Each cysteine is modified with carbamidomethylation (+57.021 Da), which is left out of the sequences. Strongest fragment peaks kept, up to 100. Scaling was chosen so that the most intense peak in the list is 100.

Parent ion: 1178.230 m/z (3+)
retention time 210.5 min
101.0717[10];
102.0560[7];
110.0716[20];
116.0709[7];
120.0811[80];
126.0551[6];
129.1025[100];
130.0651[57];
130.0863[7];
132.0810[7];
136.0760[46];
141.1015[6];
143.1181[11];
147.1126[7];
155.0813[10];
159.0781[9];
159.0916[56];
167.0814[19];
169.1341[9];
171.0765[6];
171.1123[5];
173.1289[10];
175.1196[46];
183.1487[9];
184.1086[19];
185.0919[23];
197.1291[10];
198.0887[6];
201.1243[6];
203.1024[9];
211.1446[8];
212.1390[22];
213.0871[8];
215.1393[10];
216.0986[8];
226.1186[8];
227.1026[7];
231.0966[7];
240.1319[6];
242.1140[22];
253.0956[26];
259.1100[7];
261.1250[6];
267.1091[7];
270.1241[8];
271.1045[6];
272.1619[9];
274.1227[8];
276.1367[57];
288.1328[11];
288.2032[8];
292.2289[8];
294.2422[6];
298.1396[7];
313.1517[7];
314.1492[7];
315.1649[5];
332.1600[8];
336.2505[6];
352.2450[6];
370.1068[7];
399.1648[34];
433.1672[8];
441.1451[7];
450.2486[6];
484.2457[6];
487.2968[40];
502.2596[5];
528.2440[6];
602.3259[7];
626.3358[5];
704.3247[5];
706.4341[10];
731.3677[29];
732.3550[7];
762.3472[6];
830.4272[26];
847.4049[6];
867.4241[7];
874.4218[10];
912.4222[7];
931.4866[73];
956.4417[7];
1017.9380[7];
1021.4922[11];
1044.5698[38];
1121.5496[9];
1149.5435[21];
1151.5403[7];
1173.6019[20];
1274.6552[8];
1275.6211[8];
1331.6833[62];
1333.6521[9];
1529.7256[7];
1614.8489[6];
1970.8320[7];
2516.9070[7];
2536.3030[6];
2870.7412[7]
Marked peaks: 175.1196 [y1], 487.2968 [y4], 602.3259 [y5], 731.3677 [y6], 830.4272 [y7], 931.4866 [y8], 1044.5698 [y9], 1173.6019 [y10], 1274.6552 [y11], 1331.6833 [y12], 288.1328 [b2], 270.1241 [b2-H2O], 399.1648 [b3-H2O], 1970.8320 [b16-NH3], 272.1619 [int GLT], 101.0717 [Q immonium], 102.0560 [E immonium], 120.0811 [F immonium], 136.0760 [Y immonium], 159.0916 [W immonium]
Putative IDs:
1) WTEYGLTFTEKWNTDN[+0.9840]TLGTEITVEDQLAR | toss-up, 45%
2) WTEYGLTFTEKWN[+0.9840]TDNTLGTEITVEDQLAR | toss-up, 40%
Source protein: Non-selective voltage-gated ion channel VDAC1 (VDAC1, P21796)
Organism: Homo sapiens
Measured neutral mass: 3531.668 Da

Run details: Sample source (organism): Homo sapiens. The study maps proteome changes in primary human peripheral blood mononuclear cells upon inflammatory stimulation and subsequent dexamethasone treatment. This dataset holds the nuclear protein fraction of untreated control cells from three donors, each split into four fractions and measured twice. Experimental condition: material: peripheral blood mononuclear cells; treatment: untreated control; extract: nuclear proteins; method: Q Exactive LC-MS/MS. The protein sample was treated with trypsin for digestion. Note that fragmentation was by HCD.